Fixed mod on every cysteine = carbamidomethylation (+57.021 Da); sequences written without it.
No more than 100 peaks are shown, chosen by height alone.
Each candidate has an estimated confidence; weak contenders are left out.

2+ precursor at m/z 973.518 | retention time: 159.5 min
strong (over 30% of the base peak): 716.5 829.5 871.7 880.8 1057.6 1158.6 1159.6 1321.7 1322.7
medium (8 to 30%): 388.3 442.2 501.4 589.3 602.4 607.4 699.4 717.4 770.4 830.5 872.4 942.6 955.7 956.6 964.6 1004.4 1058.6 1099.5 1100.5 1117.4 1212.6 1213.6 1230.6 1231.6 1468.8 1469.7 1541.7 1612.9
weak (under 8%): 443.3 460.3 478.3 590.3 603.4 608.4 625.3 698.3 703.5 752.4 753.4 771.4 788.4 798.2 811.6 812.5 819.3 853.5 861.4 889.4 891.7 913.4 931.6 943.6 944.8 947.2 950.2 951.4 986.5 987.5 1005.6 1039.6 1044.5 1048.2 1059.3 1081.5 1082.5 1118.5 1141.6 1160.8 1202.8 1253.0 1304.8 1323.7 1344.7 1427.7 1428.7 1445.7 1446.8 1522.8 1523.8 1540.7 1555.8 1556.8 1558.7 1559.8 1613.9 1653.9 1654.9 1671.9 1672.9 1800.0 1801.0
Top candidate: SVFGSFYTDIINTLLQK
Chance of being right: 0.99
PTMs: none
Molecular formula: C91H140N20O27
Monoisotopic mass: 1945.0197 Da
Explained intensity: 84%
Observed mass: 1945.021 Da
Residues the ladder does not order: S1-V2
Interpreted peaks: y3 388.3 | b5-H2O 460.3 | b5 478.3 | y4 501.4 | y5 602.4 | y5 iso1 603.4 | b6-H2O 607.4 | b6-H2O iso1 608.4 | b6 625.3 | y6-H2O 698.3 | y6-NH3 699.4 | y6 716.5 | y6 iso1 717.4 | b7-H2O 770.4 | b7-H2O iso1 771.4 | b7 788.4 | y7-H2O 811.6 | y7-NH3 812.5 | y7 829.5 | y7 iso1 830.5 | a8 861.4 | y15-H2O(2+) 871.7 | y15(2+) 880.8 | b8 889.4 | y8 942.6 | y8 iso1 943.6 | precursor-H2O(2+) 964.6 | b9-H2O 986.5 | b9-H2O iso1 987.5 | b9 1004.4 | b9 iso1 1005.6 | y9-H2O 1039.6 | y9 1057.6 | y9 iso1 1058.6 | b10-H2O 1099.5 | b10-H2O iso1 1100.5 | b10 1117.4 | b10 iso1 1118.5 | y10-NH3 1141.6 | y10 1158.6 | y10 iso1 1159.6 | b11-H2O 1212.6 | b11-H2O iso1 1213.6 | b11 1230.6 | b11 iso1 1231.6 | y11 1321.7 | y11 iso1 1322.7 | b12 1344.7 | b13-H2O 1427.7 | b13 1445.7 | b13 iso1 1446.8 | y12 1468.8 | y12 iso1 1469.7 | b14-H2O 1540.7 | b14-NH3 1541.7 | y13 1555.8 | y13 iso1 1556.8 | b14 1558.7 | b14 iso1 1559.8 | y14 1612.9 | y14 iso1 1613.9 | b15-H2O 1653.9 | b15-NH3 1654.9 | b15 1671.9 | b15 iso1 1672.9 | b16 1800.0 | b16 iso1 1801.0

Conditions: Organism of origin: Magallana gigas. The sample: material: gill mitochondria; extract: phosphoprotein-enriched mitochondrial proteins. The digestion used trypsin. Peptide fragmentation: CID. Fragment tolerance: 0.5 m/z.